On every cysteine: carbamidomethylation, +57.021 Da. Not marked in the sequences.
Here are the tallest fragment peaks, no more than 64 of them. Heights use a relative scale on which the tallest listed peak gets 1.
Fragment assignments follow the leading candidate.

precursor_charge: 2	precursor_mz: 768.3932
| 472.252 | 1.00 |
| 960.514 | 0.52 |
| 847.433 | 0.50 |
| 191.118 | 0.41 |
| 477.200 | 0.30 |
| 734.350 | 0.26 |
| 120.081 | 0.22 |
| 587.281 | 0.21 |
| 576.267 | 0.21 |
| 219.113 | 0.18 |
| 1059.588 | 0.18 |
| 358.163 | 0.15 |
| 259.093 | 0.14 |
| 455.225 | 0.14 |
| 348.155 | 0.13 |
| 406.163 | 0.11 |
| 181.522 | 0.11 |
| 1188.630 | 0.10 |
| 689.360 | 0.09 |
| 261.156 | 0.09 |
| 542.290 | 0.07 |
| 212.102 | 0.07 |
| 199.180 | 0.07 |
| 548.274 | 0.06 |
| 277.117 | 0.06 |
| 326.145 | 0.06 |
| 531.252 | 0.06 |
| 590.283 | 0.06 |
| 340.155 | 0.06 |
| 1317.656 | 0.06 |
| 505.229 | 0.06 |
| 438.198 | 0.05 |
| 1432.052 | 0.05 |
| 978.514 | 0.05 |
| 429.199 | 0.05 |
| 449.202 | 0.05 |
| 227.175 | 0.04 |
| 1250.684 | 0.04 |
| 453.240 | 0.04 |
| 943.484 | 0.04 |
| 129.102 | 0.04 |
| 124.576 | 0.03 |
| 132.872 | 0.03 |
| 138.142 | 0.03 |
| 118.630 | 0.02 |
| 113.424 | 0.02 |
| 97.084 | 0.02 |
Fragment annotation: 261.156 = y2, 472.252 = y4, 587.281 = y5, 734.350 = y6, 847.433 = y7, 960.514 = y8, 1059.588 = y9, 1188.630 = y10, 1317.656 = y11, 219.113 = b2, 348.155 = b3, 477.200 = b4, 576.267 = b5, 689.360 = b6, 129.102 = y1-H2O, 455.225 = y4-NH3, 943.484 = y8-NH3, 191.118 = a2, 449.202 = a4, 548.274 = a5, 199.180 = internal-IL-CO, 212.102 = internal-PN, 227.175 = internal-IL, 259.093 = internal-EE, 277.117 = internal-FE, 326.145 = internal-PNN, 358.163 = internal-EEV, 406.163 = internal-FEE, 505.229 = internal-FEEV, 120.081 = F immonium
Sequence: AFEEVILFDPNNK
Estimated confidence: confident, 99%
PTMs: none | Formula: C71H106N16O22 | Cleavages seen: 9 of 12 | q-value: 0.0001 | Source protein: Tetratricopeptide repeat domain-containing protein pyg7 (KIW84_065046, A0A9D5A6Y0) | Location: 283-295

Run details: In terms of species, the sample is from Lathyrus oleraceus. Experimental condition: material: chloroplast membrane fraction; extract: sucrose gradient membrane fraction, in-gel tryptic digest. Protease for the digest: trypsin. What were the spectra measured on? Orbitrap Eclipse.